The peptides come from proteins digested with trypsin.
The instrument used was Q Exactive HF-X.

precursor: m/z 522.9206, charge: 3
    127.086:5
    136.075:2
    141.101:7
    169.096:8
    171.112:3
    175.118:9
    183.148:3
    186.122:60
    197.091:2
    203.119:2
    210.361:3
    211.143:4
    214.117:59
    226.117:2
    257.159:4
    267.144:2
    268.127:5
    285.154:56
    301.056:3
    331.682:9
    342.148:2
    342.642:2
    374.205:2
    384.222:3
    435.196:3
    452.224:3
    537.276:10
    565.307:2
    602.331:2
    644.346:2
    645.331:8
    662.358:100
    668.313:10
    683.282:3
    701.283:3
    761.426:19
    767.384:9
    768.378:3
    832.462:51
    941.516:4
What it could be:
  QHGYNTVVMGASFR (0.90)
Modified residues: none; Molecular formula: C68H103N21O20S; Bond coverage: 4 of 13; Precursor neutral mass: 1565.740 Da
Annotation: 136.075: immonium Y, 175.118: y1, 342.148: b6-H2O(2+), 342.642: b6-NH3(2+), 537.276: y5, 668.313: y6, 683.282: b6-H2O, 767.384: y7